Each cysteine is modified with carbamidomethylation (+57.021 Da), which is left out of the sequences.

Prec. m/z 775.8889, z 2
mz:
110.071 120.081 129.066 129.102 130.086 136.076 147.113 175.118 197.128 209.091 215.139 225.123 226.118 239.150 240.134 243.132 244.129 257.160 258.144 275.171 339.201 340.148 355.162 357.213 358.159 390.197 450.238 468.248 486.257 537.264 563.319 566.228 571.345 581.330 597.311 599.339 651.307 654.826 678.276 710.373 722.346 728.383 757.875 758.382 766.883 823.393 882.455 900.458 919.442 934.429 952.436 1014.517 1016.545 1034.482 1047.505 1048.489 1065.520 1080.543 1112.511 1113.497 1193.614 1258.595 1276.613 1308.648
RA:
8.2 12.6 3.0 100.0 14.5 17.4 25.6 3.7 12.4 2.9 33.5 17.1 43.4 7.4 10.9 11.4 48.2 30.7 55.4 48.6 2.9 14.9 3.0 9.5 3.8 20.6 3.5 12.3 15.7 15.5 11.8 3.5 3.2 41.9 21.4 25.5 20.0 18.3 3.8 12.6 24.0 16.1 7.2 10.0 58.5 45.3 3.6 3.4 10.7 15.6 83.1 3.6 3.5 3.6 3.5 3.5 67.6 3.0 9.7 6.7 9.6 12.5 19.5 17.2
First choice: ELDKLETANFDQK (secure, 99%)
PTMs: none | Chemical formula: C67H107N17O25 | Calculated mass: 1549.7624 Da | Bond coverage: 11 of 12 | Observed mass: 1549.763 Da | Residues the ladder does not order: E1-L2
Peak identities: 120.081 imm(F), 129.102 y1-H2O, 130.086 y1-NH3, 147.113 y1, 215.139 a2, 225.123 b2-H2O, 243.132 b2, 244.129 int(DK), 257.160 y2-H2O, 258.144 y2-NH3, 275.171 y2, 340.148 b3-H2O, 357.213 int(LDK), 358.159 b3, 390.197 y3, 468.248 b4-H2O, 486.257 b4, 537.264 y4, 571.345 a5, 581.330 b5-H2O, 597.311 y10++, 599.339 b5, 651.307 y5, 654.826 y11++, 710.373 b6-H2O, 722.346 y6, 728.383 b6, 766.883 prec-H2O++, 823.393 y7, 882.455 b8-H2O, 900.458 b8, 934.429 y8-H2O, 952.436 y8, 1014.517 b9, 1047.505 y9-H2O, 1048.489 y9-NH3, 1065.520 y9, 1193.614 y10, 1258.595 b11-H2O, 1276.613 b11, 1308.648 y11

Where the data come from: Enzyme used for proteolysis: trypsin. MS/MS acquired on Q Exactive HF.